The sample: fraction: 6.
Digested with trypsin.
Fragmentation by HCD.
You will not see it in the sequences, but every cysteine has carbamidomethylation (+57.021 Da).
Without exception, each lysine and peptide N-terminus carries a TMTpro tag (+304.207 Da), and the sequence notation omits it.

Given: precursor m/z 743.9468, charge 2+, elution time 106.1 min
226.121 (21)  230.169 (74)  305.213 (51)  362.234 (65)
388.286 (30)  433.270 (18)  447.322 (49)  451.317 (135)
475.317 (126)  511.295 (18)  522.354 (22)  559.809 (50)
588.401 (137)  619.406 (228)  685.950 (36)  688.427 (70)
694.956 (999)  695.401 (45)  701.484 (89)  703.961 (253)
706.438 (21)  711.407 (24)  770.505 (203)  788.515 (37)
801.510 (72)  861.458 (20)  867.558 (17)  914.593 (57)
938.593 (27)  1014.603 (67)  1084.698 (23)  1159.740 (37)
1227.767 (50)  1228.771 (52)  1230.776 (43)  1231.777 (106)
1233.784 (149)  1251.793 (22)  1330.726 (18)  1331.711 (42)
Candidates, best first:
1. GILIS(ph)PAK: very high
Calculated monoisotopic mass: 1485.8817 Da
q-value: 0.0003
Measured neutral mass: 1485.879 Da
Residues whose order the peaks leave open: none
Explained peaks: cleaved tag 305.213 | b1+ 362.234 | a2+ 447.322 | y1+ 451.317 | b2+ 475.317 | y2+ 522.354 | b3+ 588.401 | y3+ 619.406 | y4-H3PO4+ 688.427 | precursor-H3PO4++ 694.956 | b4+ 701.484 | b5-H3PO4+ 770.505 | y5-H3PO4+ 801.510 | b6-H3PO4+ 867.558 | y6-H3PO4+ 914.593 | b7-H3PO4+ 938.593